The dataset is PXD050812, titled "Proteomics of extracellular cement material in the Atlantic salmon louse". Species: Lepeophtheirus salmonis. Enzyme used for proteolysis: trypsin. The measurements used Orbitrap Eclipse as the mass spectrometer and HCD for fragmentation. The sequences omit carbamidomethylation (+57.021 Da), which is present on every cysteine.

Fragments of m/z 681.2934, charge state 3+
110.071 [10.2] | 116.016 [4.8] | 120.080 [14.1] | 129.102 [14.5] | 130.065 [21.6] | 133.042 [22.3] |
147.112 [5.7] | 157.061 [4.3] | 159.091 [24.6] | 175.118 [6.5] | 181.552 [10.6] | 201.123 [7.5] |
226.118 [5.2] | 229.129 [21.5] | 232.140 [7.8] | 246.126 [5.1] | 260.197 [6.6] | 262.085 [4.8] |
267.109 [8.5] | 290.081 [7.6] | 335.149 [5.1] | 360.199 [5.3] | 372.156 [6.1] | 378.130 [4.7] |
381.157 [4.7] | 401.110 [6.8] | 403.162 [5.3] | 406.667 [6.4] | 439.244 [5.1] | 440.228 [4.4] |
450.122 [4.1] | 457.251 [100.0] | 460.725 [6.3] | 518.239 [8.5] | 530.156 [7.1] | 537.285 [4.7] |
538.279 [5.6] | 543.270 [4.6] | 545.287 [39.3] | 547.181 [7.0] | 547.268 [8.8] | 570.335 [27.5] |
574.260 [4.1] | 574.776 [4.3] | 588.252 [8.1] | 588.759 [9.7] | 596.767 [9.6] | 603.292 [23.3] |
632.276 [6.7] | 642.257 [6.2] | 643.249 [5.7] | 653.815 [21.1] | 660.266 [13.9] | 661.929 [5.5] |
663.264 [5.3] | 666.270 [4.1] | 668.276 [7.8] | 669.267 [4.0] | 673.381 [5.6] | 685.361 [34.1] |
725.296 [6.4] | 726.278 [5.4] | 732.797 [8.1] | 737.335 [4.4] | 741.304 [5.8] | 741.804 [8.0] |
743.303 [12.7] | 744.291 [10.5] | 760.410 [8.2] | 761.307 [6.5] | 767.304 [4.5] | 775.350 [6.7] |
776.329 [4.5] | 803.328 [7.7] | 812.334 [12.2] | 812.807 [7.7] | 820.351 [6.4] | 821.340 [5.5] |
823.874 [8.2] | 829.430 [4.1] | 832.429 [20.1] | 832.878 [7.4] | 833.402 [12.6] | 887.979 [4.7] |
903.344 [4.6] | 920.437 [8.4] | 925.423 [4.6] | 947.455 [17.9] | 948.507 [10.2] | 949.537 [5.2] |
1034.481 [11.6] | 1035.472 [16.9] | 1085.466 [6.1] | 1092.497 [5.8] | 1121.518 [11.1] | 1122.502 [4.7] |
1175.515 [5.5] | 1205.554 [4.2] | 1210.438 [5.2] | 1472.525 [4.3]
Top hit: QECELTCSSDFDIPQGR 99%
Calculated monoisotopic mass: 2040.8517 Da; Error: +3.3 ppm; Explained intensity: 41%; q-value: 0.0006; Measured neutral mass: 2040.858 Da; Order taken from the database: Q1-E4
Assignments: 120.080: immonium F, 133.042: immonium C(cam), 175.118: y(1), 229.129: y(4)^2, 232.140: y(2), 360.199: y(3), 378.130: DFD internal, 401.110: b(3)-NH3, 403.162: CEL internal, 440.228: y(4)-NH3, 457.251: y(4), 530.156: b(4)-NH3, 547.181: b(4), 570.335: y(5), 632.276: y(11)-H2O^2, 642.257: b(5)-H2O, 660.266: b(5), 685.361: y(6), 743.303: b(6)-H2O, 744.291: b(6)-NH3, 761.307: b(6), 832.429: y(7), 947.455: y(8), 1034.481: y(9), 1121.518: y(10), 1210.438: b(10), 1472.525: b(12)